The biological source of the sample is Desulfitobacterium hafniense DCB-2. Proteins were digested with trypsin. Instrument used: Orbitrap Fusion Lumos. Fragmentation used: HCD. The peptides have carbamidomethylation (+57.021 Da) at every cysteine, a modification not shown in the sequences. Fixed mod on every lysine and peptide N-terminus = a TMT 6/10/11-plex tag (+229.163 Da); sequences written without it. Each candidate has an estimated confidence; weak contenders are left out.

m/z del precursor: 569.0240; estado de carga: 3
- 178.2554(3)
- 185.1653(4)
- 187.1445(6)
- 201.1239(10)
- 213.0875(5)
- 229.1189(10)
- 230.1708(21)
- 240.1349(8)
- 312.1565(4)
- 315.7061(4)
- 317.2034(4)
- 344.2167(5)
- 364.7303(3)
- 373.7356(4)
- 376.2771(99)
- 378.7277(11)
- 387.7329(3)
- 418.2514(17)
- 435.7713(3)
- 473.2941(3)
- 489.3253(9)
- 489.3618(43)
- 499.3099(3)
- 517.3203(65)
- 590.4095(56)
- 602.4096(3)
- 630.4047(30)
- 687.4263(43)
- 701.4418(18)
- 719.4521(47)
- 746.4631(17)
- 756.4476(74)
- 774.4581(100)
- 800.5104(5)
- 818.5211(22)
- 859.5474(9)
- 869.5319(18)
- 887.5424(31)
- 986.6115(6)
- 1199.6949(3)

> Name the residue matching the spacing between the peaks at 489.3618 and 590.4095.
A residue mass of 101.0477, that of threonine (T), matches the observed gap of 101.0477.

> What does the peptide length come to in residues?
12 residues in total.

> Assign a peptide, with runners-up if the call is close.
STVIGSIVETIK, probability 99%

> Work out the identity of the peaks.
376.2771  y1
489.3618  y2
590.4095  y3
719.4521  y4
818.5211  y5
317.2034  b1
418.2514  b2
517.3203  b3
630.4047  b4
687.4263  b5
774.4581  b6
887.5424  b7
986.6115  b8
701.4418  y4-H2O
800.5104  y5-H2O
499.3099  b3-H2O
756.4476  b6-H2O
869.5319  b7-H2O
489.3253  a3
602.4096  a4
746.4631  a6
859.5474  a7
201.1239  internal TV
229.1189  internal VE
230.1708  intact tag

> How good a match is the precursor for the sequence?
We calculate m/z 569.0219, so the error is +3.7 ppm.

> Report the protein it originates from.
Methyl-accepting chemotaxis sensory transducer (Dhaf_4362, B8FVG5), residues 257 to 268.